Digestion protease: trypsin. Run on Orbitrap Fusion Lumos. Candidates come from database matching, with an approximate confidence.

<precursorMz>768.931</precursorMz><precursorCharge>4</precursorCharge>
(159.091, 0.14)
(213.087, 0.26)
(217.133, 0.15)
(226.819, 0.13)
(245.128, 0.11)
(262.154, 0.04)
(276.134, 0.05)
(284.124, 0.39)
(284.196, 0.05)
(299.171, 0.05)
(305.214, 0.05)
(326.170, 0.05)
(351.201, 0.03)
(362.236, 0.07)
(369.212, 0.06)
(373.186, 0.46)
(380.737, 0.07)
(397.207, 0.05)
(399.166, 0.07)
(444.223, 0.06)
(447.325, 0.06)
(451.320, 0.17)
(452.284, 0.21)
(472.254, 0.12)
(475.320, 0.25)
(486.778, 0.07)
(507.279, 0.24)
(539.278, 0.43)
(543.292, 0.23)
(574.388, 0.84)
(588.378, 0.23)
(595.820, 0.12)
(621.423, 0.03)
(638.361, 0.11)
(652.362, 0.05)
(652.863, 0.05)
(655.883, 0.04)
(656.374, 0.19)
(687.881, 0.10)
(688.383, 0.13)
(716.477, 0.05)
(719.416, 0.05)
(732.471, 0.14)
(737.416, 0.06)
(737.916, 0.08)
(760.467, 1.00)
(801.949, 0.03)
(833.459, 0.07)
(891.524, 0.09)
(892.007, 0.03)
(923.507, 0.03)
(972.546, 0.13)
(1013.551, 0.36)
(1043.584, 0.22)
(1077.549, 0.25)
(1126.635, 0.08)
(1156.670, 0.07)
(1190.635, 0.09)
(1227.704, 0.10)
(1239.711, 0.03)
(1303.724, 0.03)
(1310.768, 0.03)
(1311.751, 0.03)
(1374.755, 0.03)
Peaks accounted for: 159.091 (immonium W), 213.087 (int. PD), 217.133 (int. PF-CO), 245.128 (int. PF), 276.134 (int. FQ), 284.124 (int. PDA), 284.196 (int. VAI), 299.171 (int. QVA), 305.214 (whole tag), 362.236 (b(1)+), 373.186 (int. PFQ), 397.207 (int. PDAI), 399.166 (int. WPD), 444.223 (int. APFQ), 447.325 (a(2)+), 451.320 (y(1)+), 472.254 (int. PFQV), 475.320 (b(2)+), 507.279 (y(6)-CH4SO++), 539.278 (y(6)++), 543.292 (int. PFQVA), 574.388 (b(3)+), 588.378 (y(2)+), 595.820 (y(7)++), 652.362 (y(8)++), 652.863 (y(8)++ isotope), 655.883 (y(9)-CH4SO++), 656.374 (int. PFQVAI), 687.881 (y(9)++), 688.383 (y(9)++ isotope), 719.416 (y(3)+), 732.471 (a(4)+), 737.416 (y(10)++), 737.916 (y(10)++ isotope), 760.467 (b(4)+), 833.459 (y(4)+), 923.507 (y(13)++), 972.546 (b(6)+), 1013.551 (y(6)-CH4SO+), 1043.584 (b(7)+), 1077.549 (y(6)+), 1126.635 (y(7)-CH4SO+), 1156.670 (b(8)+), 1190.635 (y(7)+), 1227.704 (b(9)+), 1303.724 (y(8)+), 1374.755 (y(9)+)
Top candidate: [+304.2071]-GIVWPDAIAPFQVAILPM[+15.9949]NMHK[+304.2071] [confident, 99%]
Intensity explained: 88% | Bond coverage: 17 of 21 | Order not shown by the fragments: P5-D6, P10-Q12, P17-M18